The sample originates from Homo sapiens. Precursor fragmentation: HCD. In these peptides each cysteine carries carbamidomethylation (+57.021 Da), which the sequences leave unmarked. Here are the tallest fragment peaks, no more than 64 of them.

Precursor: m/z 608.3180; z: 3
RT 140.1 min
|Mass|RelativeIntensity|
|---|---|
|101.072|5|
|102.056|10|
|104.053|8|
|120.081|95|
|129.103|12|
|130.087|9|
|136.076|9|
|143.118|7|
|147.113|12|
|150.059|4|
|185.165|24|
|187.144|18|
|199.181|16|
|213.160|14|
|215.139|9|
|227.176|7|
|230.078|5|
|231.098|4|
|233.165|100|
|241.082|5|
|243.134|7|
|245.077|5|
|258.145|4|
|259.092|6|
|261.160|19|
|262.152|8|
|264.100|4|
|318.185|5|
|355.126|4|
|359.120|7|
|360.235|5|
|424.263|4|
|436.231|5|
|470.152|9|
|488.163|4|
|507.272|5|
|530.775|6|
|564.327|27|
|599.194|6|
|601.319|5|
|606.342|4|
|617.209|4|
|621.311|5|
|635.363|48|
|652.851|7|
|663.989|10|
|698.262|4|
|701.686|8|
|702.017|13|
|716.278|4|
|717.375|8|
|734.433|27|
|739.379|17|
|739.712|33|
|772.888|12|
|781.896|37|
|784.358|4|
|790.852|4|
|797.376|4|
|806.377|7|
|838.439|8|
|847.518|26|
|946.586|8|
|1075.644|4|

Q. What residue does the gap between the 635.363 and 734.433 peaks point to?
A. The step is 99.070; valine (V) has residue mass 99.068 and matches it.

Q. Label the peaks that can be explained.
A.
m/z 102.056: imm. E
m/z 120.081: imm. F
m/z 129.103: y1-H2O
m/z 130.087: y1-NH3
m/z 147.113: y1
m/z 185.165: int VL-CO
m/z 213.160: int VL
m/z 215.139: int IE-CO
m/z 230.078: int ND
m/z 231.098: int EE-CO
m/z 233.165: a2
m/z 241.082: int EE-H2O
m/z 243.134: int IE
m/z 245.077: int DE
m/z 259.092: int EE
m/z 261.160: b2
m/z 318.185: y6^2+
m/z 359.120: int END
m/z 360.235: y3
m/z 424.263: y8^2+
m/z 488.163: int EEND
m/z 564.327: y5
m/z 635.363: y6
m/z 652.851: y12^2+
m/z 717.375: y13^2+
m/z 734.433: y7
m/z 772.888: y14-H2O^2+
m/z 781.896: y14^2+
m/z 838.439: y15^2+
m/z 847.518: y8
m/z 946.586: y9

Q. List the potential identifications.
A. FIEENDEVLVAGFGRK
Probability correct: 99%
Competing matches: none in contention